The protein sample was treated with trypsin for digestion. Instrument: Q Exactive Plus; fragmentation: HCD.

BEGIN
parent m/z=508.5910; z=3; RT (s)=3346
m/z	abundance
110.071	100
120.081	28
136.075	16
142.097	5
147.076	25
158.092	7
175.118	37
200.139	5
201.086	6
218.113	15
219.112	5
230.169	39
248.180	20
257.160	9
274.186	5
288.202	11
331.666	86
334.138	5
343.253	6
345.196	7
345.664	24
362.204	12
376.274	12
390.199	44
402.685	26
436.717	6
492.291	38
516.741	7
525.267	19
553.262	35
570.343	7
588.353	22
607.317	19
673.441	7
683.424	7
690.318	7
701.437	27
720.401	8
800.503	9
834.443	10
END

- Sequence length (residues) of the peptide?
  The peptide has 10 residues.

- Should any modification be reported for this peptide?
  Affirmative: a TMT 6/10/11-plex tag on the N-terminus and carbamidomethylation on C1.

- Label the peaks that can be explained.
  175.118	y1 +R
274.186	y2 +V
492.291	y4 +AF
607.317	y5 +D
720.401	y6 +L
834.443	y7 +N
390.199	b1 +[TMT6plex]-C[Carbamidomethyl]
553.262	b2 +Y
690.318	b3 +H
345.664	b3^2
402.685	b4^2 +N
516.741	b6^2 +LD
158.092	y1-17
257.160	y2-17
362.204	a1
525.267	a2
219.112	int AF
334.138	int DAF
110.071	immonium H
120.081	immonium F
136.075	immonium Y
230.169	cleaved tag

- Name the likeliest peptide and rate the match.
  [TMT6plex]-C[Carbamidomethyl]YHNLDAFVR, 99%